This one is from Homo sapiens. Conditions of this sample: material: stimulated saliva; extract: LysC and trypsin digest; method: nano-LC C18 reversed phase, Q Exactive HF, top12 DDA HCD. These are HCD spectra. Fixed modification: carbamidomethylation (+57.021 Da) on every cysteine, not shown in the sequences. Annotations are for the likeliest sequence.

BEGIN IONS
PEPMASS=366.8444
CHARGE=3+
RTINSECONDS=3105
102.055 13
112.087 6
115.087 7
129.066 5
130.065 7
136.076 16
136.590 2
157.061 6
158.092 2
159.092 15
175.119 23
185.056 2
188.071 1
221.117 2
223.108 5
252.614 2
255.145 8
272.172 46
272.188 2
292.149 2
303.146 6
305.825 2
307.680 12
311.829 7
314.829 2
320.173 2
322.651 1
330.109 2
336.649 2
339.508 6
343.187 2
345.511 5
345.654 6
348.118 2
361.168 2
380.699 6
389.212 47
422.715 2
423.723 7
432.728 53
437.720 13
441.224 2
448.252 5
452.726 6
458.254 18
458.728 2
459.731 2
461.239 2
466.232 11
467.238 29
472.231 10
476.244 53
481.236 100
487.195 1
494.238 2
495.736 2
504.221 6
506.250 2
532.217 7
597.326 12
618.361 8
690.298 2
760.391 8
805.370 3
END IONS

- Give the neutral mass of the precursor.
  A neutral mass of 1097.511 Da follows from (m/z − 1.00728) × 3.

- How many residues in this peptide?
  Residues: 8.

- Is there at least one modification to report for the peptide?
  Yes, this peptide has oxidation on M1.

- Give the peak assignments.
  y1: 175.119
y2: 272.172
y2(2+): 136.590
y3: 458.254
y4(2+): 307.680
y5(2+): 389.212
y6(2+): 432.728
y7(2+): 476.244
y1-NH3: 158.092
y2-NH3: 255.145
y3-NH3: 441.224
y3-NH3(2+): 221.117
y4-NH3: 597.326
y5-NH3: 760.391
y5-NH3(2+): 380.699
y6-H2O(2+): 423.723
y7-H2O(2+): 467.238
prec-CH4SO(3+): 345.511
prec-NH3(3+): 361.168
internal-YR: 320.173
internal-RW: 343.187
internal-SSYR: 494.238
internal-YRW: 506.250
immonium R-NH3: 112.087
immonium Y: 136.076
immonium W: 159.092

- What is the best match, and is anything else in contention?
  M(ox)SSYRWPR (99%)